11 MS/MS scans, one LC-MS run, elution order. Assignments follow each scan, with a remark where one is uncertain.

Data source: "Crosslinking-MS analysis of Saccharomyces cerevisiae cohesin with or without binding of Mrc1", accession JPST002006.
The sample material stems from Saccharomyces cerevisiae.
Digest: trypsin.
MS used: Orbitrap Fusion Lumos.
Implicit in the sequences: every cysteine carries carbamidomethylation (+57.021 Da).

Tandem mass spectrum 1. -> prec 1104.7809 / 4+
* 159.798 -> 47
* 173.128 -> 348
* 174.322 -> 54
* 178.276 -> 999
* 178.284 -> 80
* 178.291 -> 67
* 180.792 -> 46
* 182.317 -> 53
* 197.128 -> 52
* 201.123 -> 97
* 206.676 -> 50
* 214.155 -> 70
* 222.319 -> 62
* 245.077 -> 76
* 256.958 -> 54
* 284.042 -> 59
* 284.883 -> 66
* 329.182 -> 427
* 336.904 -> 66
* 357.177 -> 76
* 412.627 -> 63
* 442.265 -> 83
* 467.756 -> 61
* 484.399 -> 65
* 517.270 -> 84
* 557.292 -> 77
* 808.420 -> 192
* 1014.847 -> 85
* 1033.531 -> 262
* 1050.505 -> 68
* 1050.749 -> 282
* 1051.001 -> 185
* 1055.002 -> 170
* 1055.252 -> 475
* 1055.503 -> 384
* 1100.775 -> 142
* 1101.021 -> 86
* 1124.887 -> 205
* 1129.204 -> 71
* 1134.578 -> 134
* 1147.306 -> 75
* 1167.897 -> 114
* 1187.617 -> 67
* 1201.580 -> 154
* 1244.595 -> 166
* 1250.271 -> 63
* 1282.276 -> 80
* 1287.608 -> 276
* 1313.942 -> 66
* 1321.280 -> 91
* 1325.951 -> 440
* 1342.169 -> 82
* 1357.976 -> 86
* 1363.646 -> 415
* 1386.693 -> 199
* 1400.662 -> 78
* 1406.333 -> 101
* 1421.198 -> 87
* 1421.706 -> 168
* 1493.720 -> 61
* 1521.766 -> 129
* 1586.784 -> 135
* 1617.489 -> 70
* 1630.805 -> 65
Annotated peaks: 808.420 y7, 1033.531 y9, 517.270 y9++, 1134.578 y10, 1342.169 y23++, 1421.198 y25++, 201.123 b2, 329.182 b3, 442.265 b4, 557.292 b5, 173.128 a2, 357.177 QID internal, 1421.706 y25++ M+1
Best hit: SIQIDEETENSESIASSNTYKEERSNNLLTPQPTNFTTK
P(correct): 0.60

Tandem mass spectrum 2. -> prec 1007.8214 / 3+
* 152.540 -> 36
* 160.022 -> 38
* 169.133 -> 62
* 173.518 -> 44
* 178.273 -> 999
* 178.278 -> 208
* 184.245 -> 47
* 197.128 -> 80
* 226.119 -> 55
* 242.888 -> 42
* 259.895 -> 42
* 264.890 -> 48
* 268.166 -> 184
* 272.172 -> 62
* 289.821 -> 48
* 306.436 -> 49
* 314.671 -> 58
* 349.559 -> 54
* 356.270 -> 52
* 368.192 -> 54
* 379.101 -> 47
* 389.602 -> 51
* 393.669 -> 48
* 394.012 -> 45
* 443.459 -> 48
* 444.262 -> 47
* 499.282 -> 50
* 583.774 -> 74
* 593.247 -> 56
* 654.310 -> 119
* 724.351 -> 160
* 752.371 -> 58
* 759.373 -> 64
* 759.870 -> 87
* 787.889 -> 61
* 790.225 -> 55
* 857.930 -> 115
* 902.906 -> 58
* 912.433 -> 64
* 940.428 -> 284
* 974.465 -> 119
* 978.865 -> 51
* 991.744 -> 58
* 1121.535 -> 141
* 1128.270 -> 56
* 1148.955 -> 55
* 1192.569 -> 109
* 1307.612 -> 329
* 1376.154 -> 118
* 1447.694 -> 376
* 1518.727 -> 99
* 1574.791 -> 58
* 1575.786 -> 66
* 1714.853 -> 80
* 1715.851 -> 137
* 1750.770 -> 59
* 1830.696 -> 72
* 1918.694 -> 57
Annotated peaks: 272.172 y2, 759.373 y7, 974.465 y9, 1121.535 y10, 1192.569 y11, 1447.694 y14, 724.351 y14++, 1518.727 y15, 759.870 y15++, 1714.853 y17, 857.930 y17++, 940.428 b9, 1307.612 b13, 654.310 b13++, 752.371 b15++, 787.889 b16++, 912.433 a9, 268.166 APV internal, 368.192 PQAA internal, 1715.851 y17 M+1
Best hit: DNFGGHVNVPQAAPVAPSAAFSQNSTNAPR
P(correct): 0.90
Calculated monoisotopic mass: 3020.4489 Da
Protein: Actin cytoskeleton-regulatory complex protein PAN1 (PAN1, P32521)
Location: 1189-1218

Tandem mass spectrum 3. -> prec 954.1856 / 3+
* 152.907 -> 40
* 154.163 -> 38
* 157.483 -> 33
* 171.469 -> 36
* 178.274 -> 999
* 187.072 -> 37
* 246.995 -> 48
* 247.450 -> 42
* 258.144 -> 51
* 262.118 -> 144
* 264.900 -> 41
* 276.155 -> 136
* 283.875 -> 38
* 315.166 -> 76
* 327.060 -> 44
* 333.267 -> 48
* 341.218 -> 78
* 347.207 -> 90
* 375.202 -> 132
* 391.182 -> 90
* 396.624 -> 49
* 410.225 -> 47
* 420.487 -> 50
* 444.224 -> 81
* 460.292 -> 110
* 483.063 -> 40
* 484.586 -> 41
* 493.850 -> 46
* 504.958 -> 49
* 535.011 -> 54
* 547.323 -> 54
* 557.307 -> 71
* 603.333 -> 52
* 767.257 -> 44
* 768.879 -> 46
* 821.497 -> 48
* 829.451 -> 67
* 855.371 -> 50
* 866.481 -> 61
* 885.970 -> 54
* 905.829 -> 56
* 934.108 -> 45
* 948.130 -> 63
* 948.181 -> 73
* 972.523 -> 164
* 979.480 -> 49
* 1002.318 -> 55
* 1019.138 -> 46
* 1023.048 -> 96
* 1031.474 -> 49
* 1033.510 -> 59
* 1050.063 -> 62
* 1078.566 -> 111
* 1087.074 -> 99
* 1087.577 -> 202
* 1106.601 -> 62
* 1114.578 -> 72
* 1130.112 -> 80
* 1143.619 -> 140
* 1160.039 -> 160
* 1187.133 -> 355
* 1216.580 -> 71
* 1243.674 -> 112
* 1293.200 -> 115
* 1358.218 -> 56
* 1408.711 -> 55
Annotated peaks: 276.155 y2, 391.182 y3, 603.333 y5, 1033.510 y10, 866.481 y16++, 972.523 y18++, 1023.048 y19++, 1087.074 y20++, 1143.619 y21++, 1187.133 y22++, 1243.674 y23++, 262.118 b3, 375.202 b4, 1293.200 b25++, 258.144 y2-H2O, 1114.578 y11-H2O, 1078.566 y20-NH3++, 557.307 b6-H2O, 347.207 a4, 948.181 precursor-H2O+++, 341.218 GGLL internal, 1087.577 y20++ M+1
Best hit: FGGLLSIQTPDKTRLTVSGSQALVDEK
P(correct): 0.90
Calculated monoisotopic mass: 2859.5342 Da
Protein: Topoisomerase 1-associated factor 1 (TOF1, P53840)
Location: 360-386

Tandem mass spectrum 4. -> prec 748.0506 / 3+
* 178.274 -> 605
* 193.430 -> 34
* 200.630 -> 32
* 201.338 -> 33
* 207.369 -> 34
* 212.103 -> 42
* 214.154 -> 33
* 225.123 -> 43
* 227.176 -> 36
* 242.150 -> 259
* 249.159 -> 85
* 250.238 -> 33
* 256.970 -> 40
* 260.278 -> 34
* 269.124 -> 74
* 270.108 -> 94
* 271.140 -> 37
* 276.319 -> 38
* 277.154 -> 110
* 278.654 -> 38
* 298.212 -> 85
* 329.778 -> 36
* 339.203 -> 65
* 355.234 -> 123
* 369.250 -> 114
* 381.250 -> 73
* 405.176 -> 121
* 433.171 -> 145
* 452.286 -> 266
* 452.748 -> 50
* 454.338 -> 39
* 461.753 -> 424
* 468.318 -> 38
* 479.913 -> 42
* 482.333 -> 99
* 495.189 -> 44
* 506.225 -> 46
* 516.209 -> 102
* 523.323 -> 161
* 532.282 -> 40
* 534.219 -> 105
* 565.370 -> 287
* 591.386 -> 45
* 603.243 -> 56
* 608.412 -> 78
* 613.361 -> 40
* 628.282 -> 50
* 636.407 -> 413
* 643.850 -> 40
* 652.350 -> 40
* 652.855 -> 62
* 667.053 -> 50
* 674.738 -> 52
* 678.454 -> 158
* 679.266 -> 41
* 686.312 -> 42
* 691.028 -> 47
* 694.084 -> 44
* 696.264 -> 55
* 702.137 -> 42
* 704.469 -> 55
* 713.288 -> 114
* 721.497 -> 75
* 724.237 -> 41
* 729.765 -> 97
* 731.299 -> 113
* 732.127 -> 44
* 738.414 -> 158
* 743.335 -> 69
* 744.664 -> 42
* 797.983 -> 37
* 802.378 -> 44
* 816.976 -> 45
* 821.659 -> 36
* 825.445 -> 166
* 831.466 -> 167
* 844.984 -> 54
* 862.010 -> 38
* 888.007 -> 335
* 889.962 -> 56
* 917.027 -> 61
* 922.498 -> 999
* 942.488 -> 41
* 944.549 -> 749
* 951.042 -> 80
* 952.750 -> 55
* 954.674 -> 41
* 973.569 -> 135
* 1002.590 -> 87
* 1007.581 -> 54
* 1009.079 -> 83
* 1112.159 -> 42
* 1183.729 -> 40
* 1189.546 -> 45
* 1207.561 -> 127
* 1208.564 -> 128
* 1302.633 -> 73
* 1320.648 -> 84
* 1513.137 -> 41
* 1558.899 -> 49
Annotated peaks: 738.414 y6, 825.445 y7, 922.498 y8, 461.753 y8++, 652.350 y12++, 277.154 b2, 1207.561 b11, 1320.648 b12, 452.748 y8-H2O++, 1189.546 b11-H2O, 1302.633 b12-H2O, 249.159 a2, 269.124 PNG internal, 686.312 PFETPN internal, 652.855 y12++ M+1, 1208.564 b11 M+1
Best hit: YLSTPFETPNGLPSSSYLLR
P(correct): 0.90
Calculated monoisotopic mass: 2241.1317 Da
Protein: Topoisomerase 1-associated factor 1 (TOF1, P53840)
Location: 926-945

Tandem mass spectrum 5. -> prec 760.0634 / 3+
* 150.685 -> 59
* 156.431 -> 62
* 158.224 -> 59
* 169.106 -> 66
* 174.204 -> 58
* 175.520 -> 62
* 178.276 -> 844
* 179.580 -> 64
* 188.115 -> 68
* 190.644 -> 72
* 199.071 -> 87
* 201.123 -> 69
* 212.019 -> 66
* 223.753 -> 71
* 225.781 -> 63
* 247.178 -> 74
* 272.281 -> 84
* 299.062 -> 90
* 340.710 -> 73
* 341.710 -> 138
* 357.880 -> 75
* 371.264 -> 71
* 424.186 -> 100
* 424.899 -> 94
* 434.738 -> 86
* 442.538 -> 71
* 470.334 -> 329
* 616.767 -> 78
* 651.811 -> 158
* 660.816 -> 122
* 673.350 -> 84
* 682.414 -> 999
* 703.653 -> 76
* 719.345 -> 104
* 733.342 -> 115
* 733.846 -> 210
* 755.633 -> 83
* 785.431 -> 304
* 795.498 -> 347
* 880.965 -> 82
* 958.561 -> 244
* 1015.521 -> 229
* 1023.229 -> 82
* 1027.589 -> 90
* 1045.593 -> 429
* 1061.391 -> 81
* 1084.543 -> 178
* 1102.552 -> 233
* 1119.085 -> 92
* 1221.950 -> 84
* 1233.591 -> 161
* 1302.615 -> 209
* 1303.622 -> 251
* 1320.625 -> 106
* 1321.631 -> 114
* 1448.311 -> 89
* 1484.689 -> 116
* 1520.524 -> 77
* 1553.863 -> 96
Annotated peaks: 470.334 y4, 682.414 y6, 341.710 y6++, 795.498 y7, 958.561 y8, 1045.593 y9, 785.431 b6, 1015.521 b8, 1102.552 b9, 1233.591 b10, 1320.625 b11, 660.816 b11++, 1027.589 y9-H2O, 434.738 b7-H2O++, 1084.543 b9-H2O, 1302.615 b11-H2O, 651.811 b11-H2O++, 733.342 b12-H2O++, 1303.622 b11-H2O M+1, 1321.631 b11 M+1
Best hit: RLWSEITESMSYLPDPILK
P(correct): 0.90
Calculated monoisotopic mass: 2277.1715 Da
Protein: Sister chromatid cohesion protein 1 (MCD1, Q12158)
Location: 364-382

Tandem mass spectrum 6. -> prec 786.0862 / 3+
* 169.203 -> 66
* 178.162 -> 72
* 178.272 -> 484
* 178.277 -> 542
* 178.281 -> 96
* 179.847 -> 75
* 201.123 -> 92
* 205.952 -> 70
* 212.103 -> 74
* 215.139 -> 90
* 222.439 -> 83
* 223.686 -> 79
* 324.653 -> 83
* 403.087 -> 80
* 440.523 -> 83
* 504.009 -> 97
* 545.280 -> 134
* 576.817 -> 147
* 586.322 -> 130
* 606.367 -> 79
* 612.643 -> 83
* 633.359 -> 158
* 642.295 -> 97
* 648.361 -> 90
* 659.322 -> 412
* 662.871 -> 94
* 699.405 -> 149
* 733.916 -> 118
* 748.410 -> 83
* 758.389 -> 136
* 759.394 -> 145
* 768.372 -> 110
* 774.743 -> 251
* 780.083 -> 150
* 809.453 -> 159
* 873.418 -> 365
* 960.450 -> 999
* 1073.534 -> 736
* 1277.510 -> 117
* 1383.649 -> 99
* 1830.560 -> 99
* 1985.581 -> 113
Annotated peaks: 545.280 y4, 659.322 y5, 758.389 y6, 873.418 y7, 960.450 y8, 1073.534 y9, 642.295 y5-NH3, 809.453 b7-H2O, 576.817 b10-H2O++, 633.359 b11-H2O++, 733.916 b13-NH3++, 780.083 precursor-H2O+++, 201.123 TV internal, 215.139 TL internal
Best hit: EQKLQTVLETLLSDVNQNQR
P(correct): 0.90
Calculated monoisotopic mass: 2355.2394 Da
Protein: Structural maintenance of chromosomes protein 3 (SMC3, P47037)
Location: 486-505

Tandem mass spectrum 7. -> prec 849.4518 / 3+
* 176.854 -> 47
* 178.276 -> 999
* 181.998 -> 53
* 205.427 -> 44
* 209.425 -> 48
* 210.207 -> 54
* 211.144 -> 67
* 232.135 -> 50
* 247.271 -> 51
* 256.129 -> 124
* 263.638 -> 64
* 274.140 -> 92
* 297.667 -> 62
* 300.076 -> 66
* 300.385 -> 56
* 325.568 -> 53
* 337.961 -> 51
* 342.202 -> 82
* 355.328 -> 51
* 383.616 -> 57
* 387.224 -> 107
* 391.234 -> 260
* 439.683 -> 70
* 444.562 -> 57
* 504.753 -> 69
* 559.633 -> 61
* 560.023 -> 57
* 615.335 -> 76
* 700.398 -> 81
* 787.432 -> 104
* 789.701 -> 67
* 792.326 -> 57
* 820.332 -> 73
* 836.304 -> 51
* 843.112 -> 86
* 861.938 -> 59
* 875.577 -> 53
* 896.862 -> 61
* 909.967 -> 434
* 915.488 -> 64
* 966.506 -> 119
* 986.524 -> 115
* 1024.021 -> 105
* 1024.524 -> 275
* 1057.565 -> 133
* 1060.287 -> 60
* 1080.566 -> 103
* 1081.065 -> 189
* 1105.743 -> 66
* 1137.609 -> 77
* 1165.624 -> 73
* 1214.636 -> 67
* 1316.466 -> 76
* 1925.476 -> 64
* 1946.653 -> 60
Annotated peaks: 391.234 y3, 1165.624 y10, 909.967 y16++, 966.506 y17++, 1024.021 y18++, 1080.566 y19++, 274.140 b3, 387.224 b4, 615.335 b6, 256.129 b3-H2O, 342.202 ILD internal, 1081.065 y19++ M+1
Best hit: SSVILDLPLDDNVDAVDFKVPFK
P(correct): 0.90
Calculated monoisotopic mass: 2545.3316 Da
Protein: Glycerophosphocholine phosphodiesterase GDE1 (GDE1, Q02979)
Location: 742-764

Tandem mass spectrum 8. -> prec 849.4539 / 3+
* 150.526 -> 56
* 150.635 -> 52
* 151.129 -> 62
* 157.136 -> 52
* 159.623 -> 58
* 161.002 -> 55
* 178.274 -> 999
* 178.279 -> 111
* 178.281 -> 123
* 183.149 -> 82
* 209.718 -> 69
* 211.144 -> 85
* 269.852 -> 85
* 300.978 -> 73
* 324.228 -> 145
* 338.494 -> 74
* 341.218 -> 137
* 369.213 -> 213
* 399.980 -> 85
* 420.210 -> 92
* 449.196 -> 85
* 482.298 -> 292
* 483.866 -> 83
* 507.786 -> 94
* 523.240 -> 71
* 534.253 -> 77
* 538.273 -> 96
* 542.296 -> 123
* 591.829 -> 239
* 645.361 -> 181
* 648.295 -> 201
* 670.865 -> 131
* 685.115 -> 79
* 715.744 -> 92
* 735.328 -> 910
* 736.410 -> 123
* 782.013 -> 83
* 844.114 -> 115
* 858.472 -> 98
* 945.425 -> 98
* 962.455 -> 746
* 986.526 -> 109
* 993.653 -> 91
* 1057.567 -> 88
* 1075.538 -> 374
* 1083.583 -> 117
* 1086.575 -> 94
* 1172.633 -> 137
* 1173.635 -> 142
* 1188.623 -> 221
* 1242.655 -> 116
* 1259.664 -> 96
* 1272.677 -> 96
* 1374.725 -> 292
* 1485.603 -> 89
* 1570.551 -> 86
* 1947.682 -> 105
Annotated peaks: 420.210 y4, 534.253 y5, 648.295 y6, 735.328 y7, 962.455 y9, 1075.538 y10, 538.273 y10++, 1188.623 y11, 1374.725 y13, 369.213 b4, 482.298 b5, 645.361 b6, 858.472 b8, 1172.633 b11, 1259.664 b12, 945.425 y9-NH3, 341.218 a4, 183.149 PI-CO internal, 211.144 PI internal, 324.228 PII internal, 1173.635 b11 M+1
Best hit: ASPIIYNVSNISVLLNLSNNSDAK
P(correct): 0.99
Calculated monoisotopic mass: 2545.3388 Da
Protein: Sister chromatid cohesion protein PDS5 (PDS5, Q04264)
Location: 640-663

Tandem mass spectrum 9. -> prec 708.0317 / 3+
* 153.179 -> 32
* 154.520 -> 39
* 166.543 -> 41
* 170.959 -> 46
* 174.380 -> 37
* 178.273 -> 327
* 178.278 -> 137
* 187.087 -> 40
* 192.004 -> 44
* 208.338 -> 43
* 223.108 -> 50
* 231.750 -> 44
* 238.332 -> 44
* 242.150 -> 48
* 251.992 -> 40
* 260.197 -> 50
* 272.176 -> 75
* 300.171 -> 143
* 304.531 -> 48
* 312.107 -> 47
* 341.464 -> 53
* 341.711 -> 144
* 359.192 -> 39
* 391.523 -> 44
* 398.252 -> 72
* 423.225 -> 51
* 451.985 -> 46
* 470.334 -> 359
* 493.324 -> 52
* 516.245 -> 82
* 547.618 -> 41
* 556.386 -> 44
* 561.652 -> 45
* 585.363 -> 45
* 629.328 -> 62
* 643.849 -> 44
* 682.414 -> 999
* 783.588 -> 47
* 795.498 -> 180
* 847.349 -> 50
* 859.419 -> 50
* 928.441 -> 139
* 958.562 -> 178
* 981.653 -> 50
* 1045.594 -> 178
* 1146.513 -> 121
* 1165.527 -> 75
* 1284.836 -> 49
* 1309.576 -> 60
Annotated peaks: 260.197 y2, 470.334 y4, 585.363 y5, 682.414 y6, 341.711 y6++, 795.498 y7, 398.252 y7++, 958.562 y8, 1045.594 y9, 300.171 b2, 516.245 b4, 629.328 b5, 859.419 b7, 928.441 b8-H2O, 1146.513 b10-H2O, 1309.576 b11-H2O, 272.176 a2, 423.225 LPDP internal
Best hit: LWSEITESMSYLPDPILK
P(correct): 0.99
Calculated monoisotopic mass: 2121.0704 Da
Protein: Sister chromatid cohesion protein 1 (MCD1, Q12158)
Location: 365-382

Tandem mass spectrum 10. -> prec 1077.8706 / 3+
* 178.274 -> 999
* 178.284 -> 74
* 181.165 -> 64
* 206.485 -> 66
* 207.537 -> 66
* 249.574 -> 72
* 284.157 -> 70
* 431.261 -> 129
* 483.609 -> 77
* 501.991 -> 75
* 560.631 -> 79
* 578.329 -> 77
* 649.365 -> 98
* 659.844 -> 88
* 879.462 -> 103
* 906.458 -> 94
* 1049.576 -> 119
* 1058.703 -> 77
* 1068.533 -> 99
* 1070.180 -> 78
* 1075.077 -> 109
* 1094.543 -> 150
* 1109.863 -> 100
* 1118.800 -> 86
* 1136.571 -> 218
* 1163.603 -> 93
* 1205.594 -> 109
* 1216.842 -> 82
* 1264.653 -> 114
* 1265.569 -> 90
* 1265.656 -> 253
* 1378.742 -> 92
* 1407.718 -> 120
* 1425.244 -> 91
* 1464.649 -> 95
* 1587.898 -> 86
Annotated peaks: 431.261 y4, 578.329 y5, 649.365 y6, 879.462 y8, 1094.543 y10, 1264.653 y12, 1136.571 b10, 1407.718 b13, 1205.594 b11-H2O, 659.844 b12-H2O++
Best hit: EASRGFFDILSLATEGCIGLSQTEAFGNIK
P(correct): 0.90
Calculated monoisotopic mass: 3230.5918 Da
Protein: Sister chromatid cohesion protein 1 (MCD1, Q12158)
Location: 523-552

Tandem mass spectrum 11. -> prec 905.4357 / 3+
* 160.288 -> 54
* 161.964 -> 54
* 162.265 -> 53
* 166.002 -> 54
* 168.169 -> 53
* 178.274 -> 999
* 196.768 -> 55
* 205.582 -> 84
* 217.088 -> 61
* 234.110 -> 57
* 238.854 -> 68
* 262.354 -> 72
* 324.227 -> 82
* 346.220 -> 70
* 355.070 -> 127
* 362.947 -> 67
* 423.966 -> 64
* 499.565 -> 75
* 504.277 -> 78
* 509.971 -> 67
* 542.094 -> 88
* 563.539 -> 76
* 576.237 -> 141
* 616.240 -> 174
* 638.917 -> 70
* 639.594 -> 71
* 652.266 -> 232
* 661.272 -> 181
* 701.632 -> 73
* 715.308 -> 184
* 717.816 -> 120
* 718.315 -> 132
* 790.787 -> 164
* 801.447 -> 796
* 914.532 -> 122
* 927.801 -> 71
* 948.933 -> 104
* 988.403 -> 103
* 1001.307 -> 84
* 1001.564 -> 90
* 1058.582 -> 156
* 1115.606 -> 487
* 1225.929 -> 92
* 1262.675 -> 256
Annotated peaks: 504.277 y4, 801.447 y7, 914.532 y8, 1001.564 y9, 1058.582 y10, 1115.606 y11, 1262.675 y12
Best hit: M[Oxidation]NNGGVVTGDYTNLFGGSIPSIESIR
P(correct): 0.90
Calculated monoisotopic mass: 2713.3017 Da
Protein: Topoisomerase 1-associated factor 1 (TOF1, A6ZRH1)
Location: 1103-1128